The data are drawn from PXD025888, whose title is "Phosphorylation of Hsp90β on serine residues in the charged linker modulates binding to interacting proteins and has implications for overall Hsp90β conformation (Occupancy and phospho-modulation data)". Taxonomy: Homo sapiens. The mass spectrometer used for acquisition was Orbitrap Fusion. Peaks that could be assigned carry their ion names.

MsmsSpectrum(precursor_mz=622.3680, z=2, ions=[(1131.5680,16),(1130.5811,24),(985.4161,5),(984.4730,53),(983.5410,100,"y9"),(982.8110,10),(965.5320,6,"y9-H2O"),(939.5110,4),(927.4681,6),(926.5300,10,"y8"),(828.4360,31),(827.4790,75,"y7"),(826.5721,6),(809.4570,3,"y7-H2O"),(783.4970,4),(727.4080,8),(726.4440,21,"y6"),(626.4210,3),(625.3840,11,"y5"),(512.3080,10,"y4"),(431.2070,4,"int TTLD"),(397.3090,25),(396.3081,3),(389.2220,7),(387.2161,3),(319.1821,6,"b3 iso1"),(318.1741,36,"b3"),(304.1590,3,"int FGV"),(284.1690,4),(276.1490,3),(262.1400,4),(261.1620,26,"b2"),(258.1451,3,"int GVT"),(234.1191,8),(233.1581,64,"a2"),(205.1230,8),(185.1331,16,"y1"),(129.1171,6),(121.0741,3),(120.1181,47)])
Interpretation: IFGVTTLDIVR[Label:13C(6)15N(4)] (near certain, 99%)
Chemical formula: C51[13C]6H96N10[15N]4O16
Calculated mass: 1242.7211 Da
Bond coverage: 7 of 10
Protein: Malate dehydrogenase, mitochondrial (MDH2, P40926)
Residues: 166-176
Species: Homo sapiens
Neutral mass: 1242.721 Da
Order not fixed by the main ion series: I1-F2, D8-V10